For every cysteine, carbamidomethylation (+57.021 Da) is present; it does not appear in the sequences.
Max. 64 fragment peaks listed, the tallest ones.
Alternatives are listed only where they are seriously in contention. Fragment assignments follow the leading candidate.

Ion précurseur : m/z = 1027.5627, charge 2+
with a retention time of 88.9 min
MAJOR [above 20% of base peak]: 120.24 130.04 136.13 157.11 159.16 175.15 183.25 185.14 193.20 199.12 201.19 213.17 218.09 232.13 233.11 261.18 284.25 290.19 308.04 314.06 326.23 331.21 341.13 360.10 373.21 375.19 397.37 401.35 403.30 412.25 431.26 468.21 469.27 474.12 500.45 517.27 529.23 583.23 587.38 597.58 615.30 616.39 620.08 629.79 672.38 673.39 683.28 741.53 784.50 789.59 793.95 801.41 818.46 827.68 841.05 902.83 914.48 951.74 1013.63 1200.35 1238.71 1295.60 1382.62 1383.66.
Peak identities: 175.15 y1 +R; 331.21 y3 +GV; 468.21 y4 +H; 615.30 y5 +F; 801.41 y7 +EG; 914.48 y8 +I; 1013.63 y9 +V; 1238.71 y11 +PQ; 620.08 y11²⁺; 1295.60 y12 +G; 1382.62 y13 +S; 841.05 y17²⁺; 261.18 b2 +FI; 431.26 b4 +LG; 157.11 y1-H2O; 741.53 b8-H2O; 233.11 a2; 403.30 a4; 672.38 y6 or b7; 469.27 y4 M+1; 1383.66 y13 M+1
Proposed peptides:
1) FILGLGASGPQVIEGFHGVR, 99%
Calculated monoisotopic mass: 2053.1109 Da
Error: -0.0 ppm
Share of listed intensity explained: 40%
Bond coverage: 13 of 19
From protein: Luciferase-like oxidoreductase (MSMEI_6425, I7GFZ2)
Residues: 87-106
Taxon: Mycolicibacterium smegmatis
Order taken from the database: F1-I2, L5-A7, P10-Q11, E14-G15, G18-V19

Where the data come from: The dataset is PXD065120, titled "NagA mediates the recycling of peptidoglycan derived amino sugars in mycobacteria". Organism: Mycolicibacterium smegmatis. Experimental condition: material: whole cells; medium: Middlebrook 7H9; time: mid-exponential phase (OD600 0.8); genotype: nagA deletion mutant. The protease used was trypsin. Acquisition instrument: Orbitrap Fusion. Fragment m/z values are accurate only to about 0.5.